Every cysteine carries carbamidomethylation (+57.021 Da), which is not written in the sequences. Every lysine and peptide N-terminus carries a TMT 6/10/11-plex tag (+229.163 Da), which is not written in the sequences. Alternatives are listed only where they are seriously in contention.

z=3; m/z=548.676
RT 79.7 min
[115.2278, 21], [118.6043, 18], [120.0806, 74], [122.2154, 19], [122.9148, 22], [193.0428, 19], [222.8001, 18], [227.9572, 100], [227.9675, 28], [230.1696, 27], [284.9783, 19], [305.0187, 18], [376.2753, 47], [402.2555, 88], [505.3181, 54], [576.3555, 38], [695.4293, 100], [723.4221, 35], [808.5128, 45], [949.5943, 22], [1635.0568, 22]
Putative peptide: TAPPVLIFAEK
Confidence: 99%
Modifications: only the fixed ones | Share of listed intensity explained: 64% | Bonds covered: 7 of 10 | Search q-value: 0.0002 | Taxon: Drosophila melanogaster | Residues whose order the peaks leave open: T1-A2, P3-V5
Ions assigned:
mz,ion
120.0806,imm. F
230.1696,intact tag
376.2753,y1
402.2555,b2
505.3181,y2
576.3555,y3
695.4293,b5
723.4221,y4
808.5128,b6
949.5943,y6

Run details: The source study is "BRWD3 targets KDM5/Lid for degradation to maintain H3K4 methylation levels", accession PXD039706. Species sampled: Drosophila melanogaster. Experimental condition: material: embryos; time: 18-24 h after egg laying; extract: anti-HA immunoprecipitation; mixed conditions: BRWD3-HA IP and Oregon-R control IP, 3 replicates each. Cleavage enzyme: trypsin. Recorded with HCD fragmentation (instrument: Orbitrap Fusion).